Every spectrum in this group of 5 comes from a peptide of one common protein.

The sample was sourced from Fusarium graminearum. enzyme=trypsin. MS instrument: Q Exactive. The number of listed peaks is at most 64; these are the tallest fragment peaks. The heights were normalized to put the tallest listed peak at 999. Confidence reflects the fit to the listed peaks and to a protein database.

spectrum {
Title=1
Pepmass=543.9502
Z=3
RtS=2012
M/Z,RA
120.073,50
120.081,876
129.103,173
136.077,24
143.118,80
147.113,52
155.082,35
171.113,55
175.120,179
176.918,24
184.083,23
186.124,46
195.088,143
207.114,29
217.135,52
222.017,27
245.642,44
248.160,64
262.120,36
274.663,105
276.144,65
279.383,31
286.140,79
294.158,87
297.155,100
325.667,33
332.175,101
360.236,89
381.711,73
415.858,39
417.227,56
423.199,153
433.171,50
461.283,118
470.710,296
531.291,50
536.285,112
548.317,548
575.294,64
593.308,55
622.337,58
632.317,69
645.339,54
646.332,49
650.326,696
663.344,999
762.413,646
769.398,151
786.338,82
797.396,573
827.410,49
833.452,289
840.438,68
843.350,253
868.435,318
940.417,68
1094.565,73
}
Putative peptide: HGVEIGGFAVDSTGKR
Posterior probability: 99%
Fragment matches: 175.12 (y1); 360.24 (y3); 461.28 (y4); 548.32 (y5); 274.66 (y5++); 663.34 (y6); 332.18 (y6++); 762.41 (y7); 381.71 (y7++); 833.45 (y8); 417.23 (y8++); 1094.57 (y11); 195.09 (b2); 294.16 (b3); 423.20 (b4); 536.29 (b5); 593.31 (b6); 297.16 (b6++); 650.33 (b7); 325.67 (b7++); 797.40 (b8); 868.44 (b9); 531.29 (y5-NH3); 645.34 (y6-H2O); 276.14 (b3-H2O); 575.29 (b6-H2O); 632.32 (b7-H2O); 622.34 (a7); 769.40 (a8); 840.44 (a9); 143.12 (int IG-CO); 171.11 (int IG); 186.12 (int GK); 262.12 (int GGF); 286.14 (int GVE); 120.08 (Imm-F)

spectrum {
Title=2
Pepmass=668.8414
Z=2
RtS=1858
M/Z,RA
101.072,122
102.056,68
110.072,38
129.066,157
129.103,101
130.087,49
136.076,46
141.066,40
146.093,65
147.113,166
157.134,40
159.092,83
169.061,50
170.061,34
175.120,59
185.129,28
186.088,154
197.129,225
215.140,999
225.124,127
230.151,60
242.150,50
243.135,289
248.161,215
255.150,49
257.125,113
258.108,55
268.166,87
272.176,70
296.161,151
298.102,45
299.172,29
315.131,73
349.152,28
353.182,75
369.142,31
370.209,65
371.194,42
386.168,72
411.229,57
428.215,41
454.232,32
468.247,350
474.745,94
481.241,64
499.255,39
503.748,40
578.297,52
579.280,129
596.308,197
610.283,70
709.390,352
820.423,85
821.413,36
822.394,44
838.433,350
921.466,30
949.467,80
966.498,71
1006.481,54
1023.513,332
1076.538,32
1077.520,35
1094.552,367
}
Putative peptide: ELAGQELQGYTK
Posterior probability: 99%
Fragment matches: 147.11 (y1); 248.16 (y2); 411.23 (y3); 468.25 (y4); 596.31 (y5); 709.39 (y6); 838.43 (y7); 966.50 (y8); 1023.51 (y9); 1094.55 (y10); 243.14 (b2); 371.19 (b4); 499.26 (b5); 129.10 (y1-H2O); 130.09 (y1-NH3); 230.15 (y2-H2O); 578.30 (y5-H2O); 579.28 (y5-NH3); 820.42 (y7-H2O); 821.41 (y7-NH3); 949.47 (y8-NH3); 474.75 (y8-H2O++); 1006.48 (y9-NH3); 503.75 (y9-NH3++); 1076.54 (y10-H2O); 1077.52 (y10-NH3); 225.12 (b2-H2O); 296.16 (b3-H2O); 353.18 (b4-H2O); 481.24 (b5-H2O); 610.28 (b6-H2O); 102.06 (a1); 215.14 (a2); 129.07 (int AG); 157.13 (int LA-CO); 185.13 (int LA); 186.09 (int GQ); 242.15 (int LQ); 257.13 (int AGQ); 258.11 (int QE); 299.17 (int LQG); 315.13 (int GQE); 349.15 (int QGY); 370.21 (int LAGQ); 386.17 (int AGQE); 428.22 (int GQEL); 101.07 (Imm-Q); 136.08 (Imm-Y)

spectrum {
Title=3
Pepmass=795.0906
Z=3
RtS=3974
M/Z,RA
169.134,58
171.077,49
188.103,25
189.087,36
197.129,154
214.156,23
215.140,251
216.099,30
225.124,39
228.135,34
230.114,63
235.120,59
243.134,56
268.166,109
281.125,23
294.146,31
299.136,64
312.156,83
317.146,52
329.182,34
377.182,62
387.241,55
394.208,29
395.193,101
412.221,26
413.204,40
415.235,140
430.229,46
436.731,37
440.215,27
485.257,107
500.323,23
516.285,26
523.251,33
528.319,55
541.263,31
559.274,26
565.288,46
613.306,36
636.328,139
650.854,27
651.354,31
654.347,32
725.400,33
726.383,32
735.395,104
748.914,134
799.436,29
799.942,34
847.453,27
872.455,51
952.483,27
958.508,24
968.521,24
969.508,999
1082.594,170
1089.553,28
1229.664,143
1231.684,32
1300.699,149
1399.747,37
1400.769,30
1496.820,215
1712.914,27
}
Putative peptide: EISTQLNTPVAFIPHVAGWFR
Posterior probability: 99%
Fragment matches: 565.29 (y4); 636.33 (y5); 735.40 (y6); 872.46 (y7); 436.73 (y7++); 969.51 (y8); 485.26 (y8++); 1082.59 (y9); 1229.66 (y10); 1300.70 (y11); 650.85 (y11++); 1496.82 (y13); 748.91 (y13++); 799.44 (y14++); 243.13 (b2); 559.27 (b5); 952.48 (y8-NH3); 847.45 (y15-H2O++); 968.52 (y17-NH3++); 225.12 (b2-H2O); 312.16 (b3-H2O); 413.20 (b4-H2O); 541.26 (b5-H2O); 654.35 (b6-H2O); 215.14 (a2); 169.13 (int PV-CO); 171.08 (int ST-H2O); 188.10 (int NT-CO); 189.09 (int ST); 197.13 (int PV); 216.10 (int NT); 228.14 (int LN); 230.11 (int TQ); 235.12 (int PH); 268.17 (int PVA); 299.14 (int STQ-H2O); 317.15 (int STQ); 329.18 (int LNT); 412.22 (int NTPV); 415.24 (int PVAF); 430.23 (int ISTQ); 528.32 (int PVAFI); 651.35 (y11++ M+1); 799.94 (y14++ M+1)

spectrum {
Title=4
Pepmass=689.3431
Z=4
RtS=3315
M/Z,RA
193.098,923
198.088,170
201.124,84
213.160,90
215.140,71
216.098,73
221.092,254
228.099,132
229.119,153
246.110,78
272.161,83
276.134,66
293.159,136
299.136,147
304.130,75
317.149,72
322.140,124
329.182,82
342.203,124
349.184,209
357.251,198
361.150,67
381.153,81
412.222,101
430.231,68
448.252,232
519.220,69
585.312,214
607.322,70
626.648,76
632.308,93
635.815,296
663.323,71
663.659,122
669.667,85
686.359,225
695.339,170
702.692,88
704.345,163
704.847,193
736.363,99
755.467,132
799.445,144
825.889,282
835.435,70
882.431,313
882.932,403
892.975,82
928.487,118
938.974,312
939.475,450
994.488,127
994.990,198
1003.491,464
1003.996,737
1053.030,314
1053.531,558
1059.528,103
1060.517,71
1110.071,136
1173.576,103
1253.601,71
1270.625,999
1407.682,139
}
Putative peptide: GYTGSALVELLNEHPNMELTHVSSR
Posterior probability: 99%
Fragment matches: 349.18 (y3); 448.25 (y4); 585.31 (y5); 293.16 (y5++); 686.36 (y6); 799.45 (y7); 928.49 (y8); 1059.53 (y9); 1173.58 (y10); 1270.63 (y11); 635.82 (y11++); 1407.68 (y12); 704.35 (y12++); 825.89 (y14++); 882.43 (y15++); 938.97 (y16++); 1003.49 (y17++); 1053.03 (y18++); 221.09 (b2); 322.14 (b3); 1253.60 (y11-NH3); 695.34 (y12-H2O++); 994.49 (y17-H2O++); 994.99 (y17-NH3++); 304.13 (b3-H2O); 361.15 (b4-H2O); 519.22 (b6-H2O); 632.31 (b7-H2O); 193.10 (a2); 198.09 (int GSA-H2O); 201.12 (int VE-CO); 213.16 (int LV); 215.14 (int LT); 216.10 (int GSA); 228.10 (int TGS-H2O); 229.12 (int VE); 246.11 (int TGS); 272.16 (int SAL); 317.15 (int TGSA); 329.18 (int GSAL); 342.20 (int LVE); 381.15 (int NEH); 704.85 (y12++ M+1); 882.93 (y15++ M+1); 939.48 (y16++ M+1); 1004.00 (y17++ M+1); 1053.53 (y18++ M+1)

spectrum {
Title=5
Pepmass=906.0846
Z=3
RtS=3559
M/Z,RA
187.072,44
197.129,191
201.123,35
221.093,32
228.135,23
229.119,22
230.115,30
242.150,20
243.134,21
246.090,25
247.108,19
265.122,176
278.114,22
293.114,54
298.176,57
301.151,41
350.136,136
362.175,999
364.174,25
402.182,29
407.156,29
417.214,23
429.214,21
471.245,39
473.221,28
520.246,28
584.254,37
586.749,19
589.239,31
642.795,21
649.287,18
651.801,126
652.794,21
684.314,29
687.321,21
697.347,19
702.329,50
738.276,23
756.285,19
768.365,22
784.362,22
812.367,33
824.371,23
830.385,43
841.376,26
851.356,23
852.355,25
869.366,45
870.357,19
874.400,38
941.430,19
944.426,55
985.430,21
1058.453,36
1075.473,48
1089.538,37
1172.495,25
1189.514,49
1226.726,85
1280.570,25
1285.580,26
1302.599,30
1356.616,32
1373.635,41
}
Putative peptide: GAATQC(cam)LQNMNLALGYGEYEGIPVM(ox)
Posterior probability: 99%
Fragment matches: 265.12 (y2); 362.18 (y3); 301.15 (b4); 429.21 (b5); 589.24 (b6); 702.33 (b7); 830.39 (b8); 944.43 (b9); 1075.47 (b10); 1189.51 (b11); 1302.60 (b12); 1373.64 (b13); 201.12 (y2-CH4SO); 298.18 (y3-CH4SO); 684.31 (b7-H2O); 812.37 (b8-H2O); 1058.45 (b10-NH3); 1172.50 (b11-NH3); 1285.58 (b12-NH3); 1356.62 (b13-NH3); 187.07 (int GE); 197.13 (int PV); 221.09 (int GY); 228.14 (int NL); 230.12 (int TQ); 242.15 (int LQ); 246.09 (int NM); 278.11 (int GYG); 293.11 (int EY); 350.14 (int YGE); 402.18 (int QC(cam)L); 407.16 (int GYGE); 473.22 (int NMNL)

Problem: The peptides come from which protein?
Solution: Semialdehyde dehydrogenase NAD-binding domain-containing protein (FUG_LOCUS89257, A0A2H3H9Z3, Gibberella zeae).

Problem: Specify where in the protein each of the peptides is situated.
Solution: GYTGSALVELLNEHPNMELTHVSSR (86-110), ELAGQELQGYTK (111-122), EISTQLNTPVAFIPHVAGWFR (270-290), HGVEIGGFAVDSTGKR (339-354), GAATQCLQNMNLALGYGEYEGIPVM (367-391).

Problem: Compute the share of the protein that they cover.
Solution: That is 99 of 391 residues, so 25%.